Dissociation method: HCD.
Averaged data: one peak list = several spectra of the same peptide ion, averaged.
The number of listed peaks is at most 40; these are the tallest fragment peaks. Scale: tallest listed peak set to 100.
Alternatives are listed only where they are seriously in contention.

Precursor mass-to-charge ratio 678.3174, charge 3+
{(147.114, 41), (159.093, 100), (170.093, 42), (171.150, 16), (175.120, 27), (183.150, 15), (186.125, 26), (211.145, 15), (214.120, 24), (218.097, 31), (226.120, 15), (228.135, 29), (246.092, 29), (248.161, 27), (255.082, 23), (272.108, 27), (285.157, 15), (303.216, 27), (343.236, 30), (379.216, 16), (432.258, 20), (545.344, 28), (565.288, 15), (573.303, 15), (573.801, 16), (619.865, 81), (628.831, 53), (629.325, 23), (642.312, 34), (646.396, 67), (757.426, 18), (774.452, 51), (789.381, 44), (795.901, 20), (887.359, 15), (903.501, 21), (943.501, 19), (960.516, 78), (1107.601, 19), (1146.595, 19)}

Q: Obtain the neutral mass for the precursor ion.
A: The neutral mass is 2031.930 Da, from (m/z − 1.00728) × 3.

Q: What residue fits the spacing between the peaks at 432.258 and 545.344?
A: Difference 113.086, in line with leucine or isoleucine (L/I) (residue mass 113.084).

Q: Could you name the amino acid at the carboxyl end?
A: K = lysine.

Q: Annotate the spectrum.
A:
mz,ion
147.114,y1 +K
303.216,y2 +R
432.258,y3 +E
545.344,y4 +I
646.396,y5 +T
774.452,y6 +Q
903.501,y7 +E
960.516,y8 +G
1146.595,y9 +W
573.801,y9 2+
887.359,b7
757.426,y6-NH3
379.216,y6-NH3 2+
565.288,y9-NH3 2+
795.901,y13-H3PO4 2+
642.312,b6-H3PO4
789.381,b7-H3PO4
159.093,imm W

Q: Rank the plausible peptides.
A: TDKDS(ph)LFWGEQTIERK - 0.90; T(ph)DKDSLFWGEQTIERK - 0.10
The peaks do not settle the modification site.